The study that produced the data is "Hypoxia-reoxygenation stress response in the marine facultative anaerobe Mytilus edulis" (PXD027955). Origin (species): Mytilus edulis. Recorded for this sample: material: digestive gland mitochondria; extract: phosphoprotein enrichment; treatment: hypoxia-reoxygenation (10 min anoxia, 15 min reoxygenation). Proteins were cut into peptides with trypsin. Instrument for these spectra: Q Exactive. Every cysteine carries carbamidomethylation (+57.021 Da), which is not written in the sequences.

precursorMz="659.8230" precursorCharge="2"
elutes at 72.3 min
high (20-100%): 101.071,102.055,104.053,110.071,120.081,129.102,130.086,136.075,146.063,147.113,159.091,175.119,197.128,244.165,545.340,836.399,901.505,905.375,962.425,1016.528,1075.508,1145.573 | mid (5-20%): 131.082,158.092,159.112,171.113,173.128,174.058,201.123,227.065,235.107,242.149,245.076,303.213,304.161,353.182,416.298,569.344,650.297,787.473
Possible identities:
  (+42.01)-MEDNELEIKR, probability 90%
Modified residues: acetylation on the N-terminus | Chemical formula: C54H91N15O21S | Calculated mass: 1317.6235 Da | Matched intensity: 31% | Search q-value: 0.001 | Source protein: Repressor of yield of DENV protein homolog (MEDL_12062, A0A8S3QQI5) | Residues: 1-10 | Precursor neutral mass: 1317.631 Da | Stretches of unproven order: E5-L6
Peak annotations: y(1) (175.119); y(2) (303.213); y(3) (416.298); y(4) (545.340); y(6) (787.473); y(7) (901.505); y(8) (1016.528); y(9) (1145.573); b(1) (174.058); y(1)-NH3 (158.092); a(1) (146.063); imm. E (102.055); imm. M (104.053)